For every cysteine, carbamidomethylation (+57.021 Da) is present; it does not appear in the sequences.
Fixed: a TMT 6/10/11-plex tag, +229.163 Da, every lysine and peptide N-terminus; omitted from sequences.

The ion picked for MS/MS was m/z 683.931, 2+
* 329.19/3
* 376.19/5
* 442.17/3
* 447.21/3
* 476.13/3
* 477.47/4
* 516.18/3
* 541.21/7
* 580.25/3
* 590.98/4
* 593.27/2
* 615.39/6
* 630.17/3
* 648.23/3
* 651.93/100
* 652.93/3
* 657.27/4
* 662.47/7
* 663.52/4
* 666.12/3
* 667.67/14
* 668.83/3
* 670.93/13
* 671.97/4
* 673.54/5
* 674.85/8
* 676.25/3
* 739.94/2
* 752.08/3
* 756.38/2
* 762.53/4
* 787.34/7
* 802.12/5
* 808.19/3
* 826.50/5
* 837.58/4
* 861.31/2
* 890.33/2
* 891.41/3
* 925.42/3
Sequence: VLVFVM[+15.9949]GK
Confidence in the match: near certain
Competing matches: nothing close
PTMs: oxidation on M6
Elemental formula: C59[13C]8H113N11[15N]2O14S
Monoisotopic mass: 1365.8460 Da
Bond coverage: 5 of 7
Species: Homo sapiens
Observed mass: 1365.847 Da
Order not fixed by the main ion series: F4-V5, M6-G7
Peak identities: b3 at 541.21, b5 at 787.34, y1 at 376.19, b2 at 442.17, b1 at 329.19, y3 at 580.25, y6 at 925.42

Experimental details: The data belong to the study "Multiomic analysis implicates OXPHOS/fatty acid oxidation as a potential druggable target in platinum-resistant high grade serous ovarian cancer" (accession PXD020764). Species sampled: Homo sapiens. Recorded for this sample: material: cells; health: high grade serous ovarian cancer; extract: acetyl-lysine peptide enrichment (acetylome); multiplexed conditions: cell line pairs (platinum-sensitive and resistant), carboplatin 8 h, 24 h or vehicle, plus bridge channel. The proteins underwent trypsin digestion. MS/MS on Orbitrap Fusion, fragmentation by CID. MS2 resolution: low (0.5 m/z tolerance).